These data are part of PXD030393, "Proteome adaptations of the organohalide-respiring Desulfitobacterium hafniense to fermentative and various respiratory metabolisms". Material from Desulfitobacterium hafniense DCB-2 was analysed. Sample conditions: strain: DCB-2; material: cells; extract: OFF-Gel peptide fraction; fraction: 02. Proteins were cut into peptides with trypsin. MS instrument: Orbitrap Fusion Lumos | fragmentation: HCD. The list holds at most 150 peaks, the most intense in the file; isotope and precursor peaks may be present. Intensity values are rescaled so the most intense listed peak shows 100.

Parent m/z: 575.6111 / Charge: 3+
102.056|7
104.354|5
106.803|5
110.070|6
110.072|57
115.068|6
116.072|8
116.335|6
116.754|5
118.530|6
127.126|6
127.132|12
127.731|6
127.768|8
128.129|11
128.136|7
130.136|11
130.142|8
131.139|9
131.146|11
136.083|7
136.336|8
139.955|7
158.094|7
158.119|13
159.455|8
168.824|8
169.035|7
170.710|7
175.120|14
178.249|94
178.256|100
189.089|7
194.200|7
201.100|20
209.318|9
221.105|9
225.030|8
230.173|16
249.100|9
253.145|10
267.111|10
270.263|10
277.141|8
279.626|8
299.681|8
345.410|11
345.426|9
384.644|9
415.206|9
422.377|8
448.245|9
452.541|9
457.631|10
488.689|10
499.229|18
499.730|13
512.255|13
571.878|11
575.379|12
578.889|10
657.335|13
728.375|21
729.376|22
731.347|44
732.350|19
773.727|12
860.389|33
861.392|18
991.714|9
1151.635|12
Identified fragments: {"175.12": "y1 +R", "415.21": "y3 +SH[Oxidation]", "657.34": "y5 +LE", "728.38": "y6 +A", "731.35": "b4", "860.39": "b5 +E", "499.23": "b6++ +H", "158.09": "y1-NH3", "102.06": "Imm-E", "110.07": "Imm-H", "230.17": "intact tag", "127.13": "reporter ion", "127.13": "reporter ion", "128.13": "reporter ion", "128.14": "reporter ion", "130.14": "reporter ion", "130.14": "reporter ion", "131.14": "reporter ion", "131.15": "reporter ion", "499.73": "b6++ isotope", "732.35": "b4 isotope", "861.39": "b5 isotope"}
Candidates: {"[TMT6plex]-EEQDEHALESH[Oxidation]R": 0.75, "other": 0.25}